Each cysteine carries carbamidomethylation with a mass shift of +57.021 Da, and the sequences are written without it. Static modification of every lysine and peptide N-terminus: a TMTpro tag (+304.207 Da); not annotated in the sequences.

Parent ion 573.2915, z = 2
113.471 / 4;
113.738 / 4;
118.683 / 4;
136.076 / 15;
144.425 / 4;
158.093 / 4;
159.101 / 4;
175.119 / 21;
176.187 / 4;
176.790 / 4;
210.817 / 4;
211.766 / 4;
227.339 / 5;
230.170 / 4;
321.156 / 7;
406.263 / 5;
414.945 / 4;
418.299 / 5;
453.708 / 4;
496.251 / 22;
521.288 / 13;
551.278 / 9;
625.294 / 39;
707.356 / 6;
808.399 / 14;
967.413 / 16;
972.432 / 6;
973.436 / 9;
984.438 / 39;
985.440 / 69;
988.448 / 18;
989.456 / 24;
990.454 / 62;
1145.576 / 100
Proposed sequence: TDEGTYR (firm)
Mods: only the fixed ones | Formula: C42[13C]7H77N11[15N]2O18 | Error: -0.1 ppm | Intensity explained: 44% | Backbone bonds with an ion: 6 of 6 | From protein: Neural cell adhesion molecule 1 (Ncam1, P13596) | Protein's organism: Rattus norvegicus | Residues the ladder does not order: none
Peak identities: y1 +R (175.119), y4 +GTY (496.251), y5 +E (625.294), b1 +T (406.263), b2 +D (521.288), b4 +EG (707.356), b5 +T (808.399), y1-NH3 (158.093), y2-NH3 (321.156), parent (1145.576), imm Y (136.076)

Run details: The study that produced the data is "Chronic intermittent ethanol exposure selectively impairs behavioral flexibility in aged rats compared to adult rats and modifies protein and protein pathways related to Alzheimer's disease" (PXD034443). The origin of the sample is Rattus norvegicus. Conditions of this sample: material: hippocampus; time: young adult (8 weeks old at start); tmt mix: ethanol gavage and water gavage rats; fraction: 6. The digesting enzyme was trypsin. Acquired on Q Exactive HF.